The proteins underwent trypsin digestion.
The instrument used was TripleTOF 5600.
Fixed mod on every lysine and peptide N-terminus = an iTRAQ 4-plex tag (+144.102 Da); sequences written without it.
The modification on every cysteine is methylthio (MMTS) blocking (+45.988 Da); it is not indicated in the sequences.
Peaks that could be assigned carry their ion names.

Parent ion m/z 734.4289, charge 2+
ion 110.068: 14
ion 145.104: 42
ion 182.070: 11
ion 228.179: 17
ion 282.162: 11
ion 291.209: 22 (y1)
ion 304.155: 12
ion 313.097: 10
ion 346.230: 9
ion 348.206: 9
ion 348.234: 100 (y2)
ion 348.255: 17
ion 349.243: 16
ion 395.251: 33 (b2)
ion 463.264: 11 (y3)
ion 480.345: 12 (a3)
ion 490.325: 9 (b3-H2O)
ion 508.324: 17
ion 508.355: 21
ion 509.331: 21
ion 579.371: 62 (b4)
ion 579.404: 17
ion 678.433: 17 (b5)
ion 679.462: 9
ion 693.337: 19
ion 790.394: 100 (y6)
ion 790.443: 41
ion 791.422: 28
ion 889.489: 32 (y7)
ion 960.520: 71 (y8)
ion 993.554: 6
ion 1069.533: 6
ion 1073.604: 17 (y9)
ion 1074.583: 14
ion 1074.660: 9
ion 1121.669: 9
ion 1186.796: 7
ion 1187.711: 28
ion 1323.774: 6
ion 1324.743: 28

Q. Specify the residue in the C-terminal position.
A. Residue: lysine (K).

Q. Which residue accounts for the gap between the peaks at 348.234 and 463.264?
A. That is a gap of 115.030, so it matches aspartate (D) (residue mass 115.027).

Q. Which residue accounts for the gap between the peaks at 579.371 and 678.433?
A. The spacing comes out at 99.062. That corresponds to valine (V), residue mass 99.068.

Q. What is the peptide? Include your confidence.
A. HLLAVPTEDGK
Probability: 99%

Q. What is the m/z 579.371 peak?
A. The peak at m/z 579.371 belongs to b4, i.e. the first 4 residues (HLLA), charge 1+.

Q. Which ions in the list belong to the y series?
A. y1, y2, y3, y6, y7, y8 and y9.

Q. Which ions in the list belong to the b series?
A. b2, b4 and b5.

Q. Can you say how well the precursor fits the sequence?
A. The expected m/z is 734.4241, making the error +6.5 ppm.